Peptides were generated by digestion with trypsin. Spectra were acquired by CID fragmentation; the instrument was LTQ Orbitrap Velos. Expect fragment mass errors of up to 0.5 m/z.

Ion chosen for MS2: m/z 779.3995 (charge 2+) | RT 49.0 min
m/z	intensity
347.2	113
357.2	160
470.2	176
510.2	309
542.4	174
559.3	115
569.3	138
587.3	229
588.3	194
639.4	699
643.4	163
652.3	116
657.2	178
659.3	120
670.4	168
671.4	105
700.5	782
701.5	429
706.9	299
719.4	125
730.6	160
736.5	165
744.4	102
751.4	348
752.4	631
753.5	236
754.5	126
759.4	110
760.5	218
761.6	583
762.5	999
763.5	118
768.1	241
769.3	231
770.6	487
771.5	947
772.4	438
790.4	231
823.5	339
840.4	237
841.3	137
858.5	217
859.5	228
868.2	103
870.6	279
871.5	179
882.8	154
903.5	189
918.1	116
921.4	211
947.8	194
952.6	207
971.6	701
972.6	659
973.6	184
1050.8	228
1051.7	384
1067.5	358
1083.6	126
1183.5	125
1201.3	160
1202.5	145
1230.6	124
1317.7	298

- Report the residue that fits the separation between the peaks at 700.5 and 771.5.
  The interval measures 71.0 and matches alanine (A), residue mass 71.0.

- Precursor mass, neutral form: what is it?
  1556.784 Da [(m/z − 1.00728) × 2].

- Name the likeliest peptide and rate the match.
  EGWDVTVAGTNAPIK (99%)

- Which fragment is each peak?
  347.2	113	?
357.2	160	y3
470.2	176	b4-H2O
510.2	309	?
542.4	174	y5
559.3	115	a5
569.3	138	b5-H2O
587.3	229	b5
588.3	194	?
639.4	699	?
643.4	163	y6
652.3	116	?
657.2	178	?
659.3	120	?
670.4	168	b6-H2O
671.4	105	?
700.5	782	y7
701.5	429	y7 iso1
706.9	299	?
719.4	125	?
730.6	160	?
736.5	165	?
744.4	102	?
751.4	348	?
752.4	631	?
753.5	236	?
754.5	126	?
759.4	110	a7
760.5	218	?
761.6	583	?
762.5	999	?
763.5	118	?
768.1	241	?
769.3	231	?
770.6	487	prec-H2O 2+
771.5	947	y8
772.4	438	y8 iso1
790.4	231	?
823.5	339	?
840.4	237	b8-H2O
841.3	137	b8-H2O iso1
858.5	217	b8
859.5	228	?
868.2	103	?
870.6	279	y9
871.5	179	y9 iso1
882.8	154	?
903.5	189	?
918.1	116	?
921.4	211	?
947.8	194	?
952.6	207	?
971.6	701	y10
972.6	659	?
973.6	184	?
1050.8	228	?
1051.7	384	?
1067.5	358	?
1083.6	126	?
1183.5	125	b12-H2O
1201.3	160	?
1202.5	145	?
1230.6	124	?
1317.7	298	?